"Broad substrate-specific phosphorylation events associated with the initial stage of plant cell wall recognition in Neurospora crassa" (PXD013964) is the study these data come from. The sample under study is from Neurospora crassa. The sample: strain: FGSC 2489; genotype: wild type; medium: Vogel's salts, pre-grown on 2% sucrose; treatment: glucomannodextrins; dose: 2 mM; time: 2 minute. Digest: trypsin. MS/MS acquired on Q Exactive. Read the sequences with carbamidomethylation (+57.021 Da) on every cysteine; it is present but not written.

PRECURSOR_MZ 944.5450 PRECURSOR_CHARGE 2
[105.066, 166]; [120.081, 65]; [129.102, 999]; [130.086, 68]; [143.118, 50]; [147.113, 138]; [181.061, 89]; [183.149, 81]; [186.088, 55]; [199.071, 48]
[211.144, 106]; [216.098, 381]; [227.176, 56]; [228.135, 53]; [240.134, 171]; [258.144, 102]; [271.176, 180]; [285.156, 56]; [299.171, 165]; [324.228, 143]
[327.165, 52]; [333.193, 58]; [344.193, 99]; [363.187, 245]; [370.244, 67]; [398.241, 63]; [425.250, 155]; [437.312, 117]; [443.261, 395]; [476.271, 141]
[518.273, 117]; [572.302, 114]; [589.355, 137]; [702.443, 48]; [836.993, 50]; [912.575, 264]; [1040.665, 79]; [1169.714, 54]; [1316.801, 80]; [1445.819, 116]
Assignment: SQKVEFEKPLILLSEK
P(correct): 99%
Other contenders: nothing close
Modifications: none | Chemical formula: C87H146N20O26 | Calculated monoisotopic mass: 1887.0717 Da | Precursor error: +2.0 ppm | Share of listed intensity explained: 76% | Backbone bonds with an ion: 12 of 15 | Source protein: Heat shock protein 60 (hsp60, Q1K566) | Residues whose order the peaks leave open: S1-Q2, P9-L10, S14-E15
Peak annotations:
m/z 120.08: imm(F)
m/z 129.10: y1-H2O
m/z 130.09: y1-NH3
m/z 147.11: y1
m/z 183.15: int. PL-CO
m/z 199.07: b2-NH3
m/z 211.14: int. PL
m/z 216.10: b2
m/z 227.18: int. LI
m/z 258.14: y2-H2O
m/z 324.23: int. PLI
m/z 327.17: b3-NH3
m/z 344.19: b3
m/z 363.19: y3
m/z 425.25: b4-H2O
m/z 437.31: int. PLIL
m/z 443.26: b4
m/z 476.27: y4
m/z 572.30: b5
m/z 589.36: y5
m/z 702.44: y6
m/z 836.99: y14 2+
m/z 912.58: y8
m/z 1040.67: y9
m/z 1169.71: y10
m/z 1445.82: y12